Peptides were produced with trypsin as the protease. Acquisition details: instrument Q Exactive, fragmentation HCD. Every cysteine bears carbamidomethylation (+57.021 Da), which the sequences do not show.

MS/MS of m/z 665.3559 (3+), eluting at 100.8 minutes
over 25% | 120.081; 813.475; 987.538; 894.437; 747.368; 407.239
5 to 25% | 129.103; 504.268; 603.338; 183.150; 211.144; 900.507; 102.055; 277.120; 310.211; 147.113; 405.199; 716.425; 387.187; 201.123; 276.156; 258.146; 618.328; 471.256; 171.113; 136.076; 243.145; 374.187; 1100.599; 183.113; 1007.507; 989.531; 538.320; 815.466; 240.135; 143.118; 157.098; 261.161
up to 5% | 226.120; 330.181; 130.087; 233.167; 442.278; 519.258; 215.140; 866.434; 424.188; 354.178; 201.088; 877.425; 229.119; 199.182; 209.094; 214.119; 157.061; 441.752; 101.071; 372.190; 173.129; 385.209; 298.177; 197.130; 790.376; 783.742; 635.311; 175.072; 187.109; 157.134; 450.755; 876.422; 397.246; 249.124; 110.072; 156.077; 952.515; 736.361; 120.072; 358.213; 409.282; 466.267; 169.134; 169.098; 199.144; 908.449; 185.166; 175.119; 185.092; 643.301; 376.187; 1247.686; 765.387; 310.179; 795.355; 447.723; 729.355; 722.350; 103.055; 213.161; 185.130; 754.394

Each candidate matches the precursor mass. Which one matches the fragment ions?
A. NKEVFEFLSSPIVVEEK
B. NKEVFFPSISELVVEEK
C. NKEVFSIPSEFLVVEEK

A. Looking at matched b and y ions, we get 20 for A, 11 for B and 10 for C.

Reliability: 99%
Fragment assignments:
mz,ion
102.06,Imm-E
120.08,Imm-F
129.10,y1-H2O
130.09,y1-NH3
147.11,y1
157.06,internal SS-H2O
157.10,internal SP-CO
173.13,internal LS-CO
175.07,internal SS
183.11,internal LS-H2O
183.15,internal PI-CO
185.09,internal SP
185.17,internal IV-CO
199.14,internal VV
201.12,internal LS
211.14,internal PI
213.16,internal IV
226.12,b2-NH3
229.12,internal EV
233.17,internal FL-CO
243.15,b2
249.12,internal FE-CO
258.15,y2-H2O
261.16,internal FL
276.16,y2
277.12,internal FE
298.18,internal SPI
310.21,internal PIV
354.18,b3-H2O
372.19,b3
374.19,b6(2+)
376.19,internal EVF
385.21,internal LSSP
387.19,y3-H2O
397.25,internal SPIV
405.20,y3
407.24,y7(2+)
409.28,internal PIVV
424.19,internal FEF
441.75,y8-H2O(2+)
447.72,b7(2+)
450.76,y8(2+)
471.26,b4
504.27,y4
603.34,y5
618.33,b5
716.43,y6
729.36,b6-H2O
747.37,b6
813.48,y7
876.42,b7-H2O
894.44,b7
900.51,y8
987.54,y9
1247.69,y11